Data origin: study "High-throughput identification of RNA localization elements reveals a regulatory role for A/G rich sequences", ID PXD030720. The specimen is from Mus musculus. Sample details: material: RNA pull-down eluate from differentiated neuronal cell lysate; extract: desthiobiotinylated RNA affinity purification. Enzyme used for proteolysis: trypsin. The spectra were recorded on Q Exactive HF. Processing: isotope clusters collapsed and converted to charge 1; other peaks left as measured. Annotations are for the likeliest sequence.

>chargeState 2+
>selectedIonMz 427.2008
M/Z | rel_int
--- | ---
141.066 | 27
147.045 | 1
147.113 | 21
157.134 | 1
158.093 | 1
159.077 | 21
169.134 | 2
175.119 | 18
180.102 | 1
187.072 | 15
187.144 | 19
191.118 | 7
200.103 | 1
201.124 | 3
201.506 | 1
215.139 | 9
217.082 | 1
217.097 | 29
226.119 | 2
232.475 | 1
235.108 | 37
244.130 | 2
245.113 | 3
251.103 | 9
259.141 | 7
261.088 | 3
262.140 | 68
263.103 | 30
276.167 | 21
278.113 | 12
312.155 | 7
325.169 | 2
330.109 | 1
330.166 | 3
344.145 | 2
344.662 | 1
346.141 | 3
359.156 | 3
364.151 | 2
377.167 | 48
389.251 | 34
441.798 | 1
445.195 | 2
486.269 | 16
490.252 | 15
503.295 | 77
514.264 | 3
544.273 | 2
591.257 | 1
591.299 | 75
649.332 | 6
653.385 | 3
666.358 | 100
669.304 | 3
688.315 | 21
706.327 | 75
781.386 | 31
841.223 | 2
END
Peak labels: 147.113 (y1), 262.140 (y2), 377.167 (y3), 490.252 (y4), 591.299 (y5), 706.327 (y6), 263.103 (b2), 364.151 (b3), 244.130 (y2-H2O), 245.113 (y2-NH3), 359.156 (y3-H2O), 688.315 (y6-H2O), 344.662 (y6-H2O++), 346.141 (b3-H2O), 235.108 (a2), 187.144 (internal-TI-CO), 215.139 (internal-TI), 217.082 (internal-DT), 312.155 (internal-DTI-H2O), 330.166 (internal-DTI), 344.145 (internal-IDD), 445.195 (internal-DTID)
Possible identities:
  FDTIDDK (prob. 99%)
Molecular formula: C37H56N8O15
Calculated monoisotopic mass: 852.3865 Da
Share of listed intensity explained: 49%
Backbone bonds with an ion: 6 of 6
From protein: Signal recognition particle receptor subunit alpha (Srpra, Q9DBG7)
Protein's organism: Mus musculus
Precursor neutral mass: 852.387 Da